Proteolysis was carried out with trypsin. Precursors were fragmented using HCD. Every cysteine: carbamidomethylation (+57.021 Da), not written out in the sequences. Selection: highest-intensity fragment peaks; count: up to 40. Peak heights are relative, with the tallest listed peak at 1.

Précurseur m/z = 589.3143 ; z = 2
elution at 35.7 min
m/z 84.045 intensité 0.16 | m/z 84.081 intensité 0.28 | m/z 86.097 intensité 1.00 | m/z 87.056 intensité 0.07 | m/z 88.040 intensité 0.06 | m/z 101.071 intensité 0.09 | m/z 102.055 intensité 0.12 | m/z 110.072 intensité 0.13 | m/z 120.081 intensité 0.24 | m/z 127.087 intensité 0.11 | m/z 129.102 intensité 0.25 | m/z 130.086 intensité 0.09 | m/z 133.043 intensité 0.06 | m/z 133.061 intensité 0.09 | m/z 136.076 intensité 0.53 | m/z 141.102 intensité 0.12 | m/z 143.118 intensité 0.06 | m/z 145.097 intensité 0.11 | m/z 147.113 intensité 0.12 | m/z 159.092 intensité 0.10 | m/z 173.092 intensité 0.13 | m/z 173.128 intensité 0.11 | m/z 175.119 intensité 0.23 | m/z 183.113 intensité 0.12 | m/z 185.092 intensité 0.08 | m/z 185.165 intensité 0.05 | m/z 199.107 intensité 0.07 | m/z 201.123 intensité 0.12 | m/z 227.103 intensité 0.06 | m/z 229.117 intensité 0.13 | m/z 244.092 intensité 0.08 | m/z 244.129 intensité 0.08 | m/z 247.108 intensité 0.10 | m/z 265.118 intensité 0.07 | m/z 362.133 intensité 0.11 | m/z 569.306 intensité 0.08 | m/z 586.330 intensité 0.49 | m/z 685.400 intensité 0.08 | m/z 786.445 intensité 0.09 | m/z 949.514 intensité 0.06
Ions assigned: y(1) +R = 175.119 | y(5) = 586.330 | y(6) +V = 685.400 | y(7) +T = 786.445 | y(8) +Y = 949.514 | b(2) +ID = 229.117 | y(5)-NH3 = 569.306 | a(2) = 201.123 | int(PS) = 185.092 | int(YT-H2O) = 247.108 | int(YT) = 265.118 | immonium L/I = 86.097 | immonium N = 87.056 | immonium D = 88.040 | immonium Y = 136.076
Peptide call: IDYTVPSINR
Conf.: 99%
Runners-up: n/a
Modifications: none
Formula: C52H84N14O17
Monoisotopic mass: 1176.6139 Da
Explained intensity: 52%
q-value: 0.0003
Stretches of unproven order: I1-D2, P6-N9